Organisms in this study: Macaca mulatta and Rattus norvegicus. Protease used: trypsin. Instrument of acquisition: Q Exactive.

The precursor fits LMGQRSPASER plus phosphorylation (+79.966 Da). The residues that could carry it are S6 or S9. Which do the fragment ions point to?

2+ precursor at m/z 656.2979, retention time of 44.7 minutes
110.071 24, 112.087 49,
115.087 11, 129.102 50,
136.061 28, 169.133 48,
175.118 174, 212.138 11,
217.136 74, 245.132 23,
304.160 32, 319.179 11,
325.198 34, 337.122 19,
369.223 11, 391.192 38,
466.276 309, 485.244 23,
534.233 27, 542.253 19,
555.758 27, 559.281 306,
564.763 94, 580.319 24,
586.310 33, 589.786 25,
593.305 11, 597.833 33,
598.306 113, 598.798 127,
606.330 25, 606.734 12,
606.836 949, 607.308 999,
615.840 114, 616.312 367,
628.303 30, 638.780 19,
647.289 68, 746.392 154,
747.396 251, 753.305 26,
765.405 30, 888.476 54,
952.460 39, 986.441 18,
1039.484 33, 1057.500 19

The modification is placed on S6, which gives LMGQRS[Phospho]PASER. Compatible with y3 at 391.192, y5 at 559.281 and b6 at 753.305: S6. Not compatible: S9.

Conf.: confident, 99%
Ion assignments: 112.087 imm R-17, 175.118 y1, 217.136 a2, 245.132 b2, 304.160 y2, 391.192 y3, 485.244 y9-98^2, 534.233 y9^2, 542.253 y5-17, 559.281 y5, 586.310 b5, 607.308 precursor-98^2, 628.303 y6-98, 647.289 precursor-18^2, 753.305 b6